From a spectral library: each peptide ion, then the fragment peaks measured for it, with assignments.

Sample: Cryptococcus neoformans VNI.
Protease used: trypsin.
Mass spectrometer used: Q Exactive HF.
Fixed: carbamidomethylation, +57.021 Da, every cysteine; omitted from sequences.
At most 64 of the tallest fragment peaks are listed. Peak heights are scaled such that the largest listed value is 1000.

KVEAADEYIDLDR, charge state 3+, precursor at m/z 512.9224
69.0705: 39
72.0814: 15 (immonium V)
84.0448: 28 (immonium E-H2O)
84.0813: 82 (immonium K-NH3)
86.0969: 991 (immonium L/I)
88.0397: 36 (immonium D)
91.0546: 13
102.0553: 124 (immonium E)
129.1023: 47
130.0500: 30
136.0756: 1000 (immonium Y)
175.1188: 160 (y1)
201.1231: 27 (int. VE-CO)
214.4066: 12
214.4215: 107
214.4313: 14
228.1699: 15 (b2)
229.1183: 58 (int. VE)
245.0764: 49 (int. DE)
249.1596: 66 (int. YI-CO)
273.1185: 22 (y2-NH3)
277.1541: 28 (int. YI)
290.1454: 62 (y2)
304.0590: 12
316.1130: 11 (int. ADE)
316.1742: 45 (y5++)
357.2130: 28 (b3)
369.1399: 14
387.1502: 27 (int. EAAD)
392.1791: 10 (int. YID)
403.2291: 253 (y3)
428.2488: 23 (b4)
499.2866: 53 (b5)
500.2450: 13 (y4-H2O)
516.1930: 16
518.2562: 861 (y4)
596.3024: 19 (b6-H2O)
614.3131: 113 (b6)
631.3400: 352 (y5)
679.2524: 11
715.3610: 20 (a7)
725.3441: 12 (b7-H2O)
743.3557: 194 (b7)
794.4016: 46 (y6)
906.4172: 39 (b8)
Certainty: high, 99%